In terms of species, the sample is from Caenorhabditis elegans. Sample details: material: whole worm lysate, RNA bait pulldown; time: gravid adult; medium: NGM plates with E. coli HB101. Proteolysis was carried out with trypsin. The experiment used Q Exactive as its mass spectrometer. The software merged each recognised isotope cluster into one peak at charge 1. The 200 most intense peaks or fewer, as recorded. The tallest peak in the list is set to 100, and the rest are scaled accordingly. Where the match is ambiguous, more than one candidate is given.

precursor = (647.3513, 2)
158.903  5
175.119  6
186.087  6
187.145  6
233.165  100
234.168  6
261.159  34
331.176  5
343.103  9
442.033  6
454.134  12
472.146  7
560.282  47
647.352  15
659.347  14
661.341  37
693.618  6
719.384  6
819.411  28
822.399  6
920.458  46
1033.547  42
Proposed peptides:
1) FILTGTPFQNR (99%)
Error: +0.3 ppm | Matched intensity: 71% | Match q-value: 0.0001 | Organism: Caenorhabditis elegans | Observed mass: 1292.688 Da
Marked peaks: 175.119 y1, 233.165 a2, 234.168 a2 iso1, 261.159 b2, 331.176 y5++, 647.352 parent++, 661.341 y5, 819.411 y7, 920.458 y8, 1033.547 y9